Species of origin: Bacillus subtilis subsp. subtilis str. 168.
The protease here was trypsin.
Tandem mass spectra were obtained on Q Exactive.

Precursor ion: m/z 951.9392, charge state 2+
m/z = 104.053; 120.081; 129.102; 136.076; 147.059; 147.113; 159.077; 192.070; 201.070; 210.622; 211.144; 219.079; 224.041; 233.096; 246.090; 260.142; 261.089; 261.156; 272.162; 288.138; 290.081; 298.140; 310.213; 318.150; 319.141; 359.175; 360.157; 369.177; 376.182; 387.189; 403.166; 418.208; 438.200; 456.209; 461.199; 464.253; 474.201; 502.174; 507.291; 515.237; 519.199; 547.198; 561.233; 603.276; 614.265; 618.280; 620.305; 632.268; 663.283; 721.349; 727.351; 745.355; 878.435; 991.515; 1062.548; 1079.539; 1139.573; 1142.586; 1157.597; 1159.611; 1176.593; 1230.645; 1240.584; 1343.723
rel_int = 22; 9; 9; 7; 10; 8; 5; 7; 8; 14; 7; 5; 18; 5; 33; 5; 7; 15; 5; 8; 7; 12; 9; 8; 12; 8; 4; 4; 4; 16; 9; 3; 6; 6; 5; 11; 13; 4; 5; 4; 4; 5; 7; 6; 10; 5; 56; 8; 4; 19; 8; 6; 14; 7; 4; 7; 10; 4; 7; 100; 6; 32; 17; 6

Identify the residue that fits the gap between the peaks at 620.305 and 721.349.
The interval measures 101.044 and matches threonine (T), residue mass 101.048.

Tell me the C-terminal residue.
Lysine [K].

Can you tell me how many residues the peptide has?
Number of residues: 17.

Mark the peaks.
ion	m/z
y1	147.11
y2	261.16
y3	376.18
y5	620.31
y6	721.35
y11	1240.58
y13²⁺	727.35
b2	246.09
y1-H2O	129.10
y5-NH3	603.28
y11-CH4SO	1176.59
b5-NH3	547.20
internal NFG	319.14
internal PFD	360.16
internal FGNV	418.21
internal TPFD	461.20
immonium M	104.05
immonium F	120.08

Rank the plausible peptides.
MNFGNVSTAM[Oxidation]ITPFDNK
Est. probability: 0.99

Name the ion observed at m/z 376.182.
m/z 376.182, ion y3, the last 3 residues (DNK), charge 1+.

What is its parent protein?
4-hydroxy-tetrahydrodipicolinate synthase (dapA, Q04796), residues 1 to 17.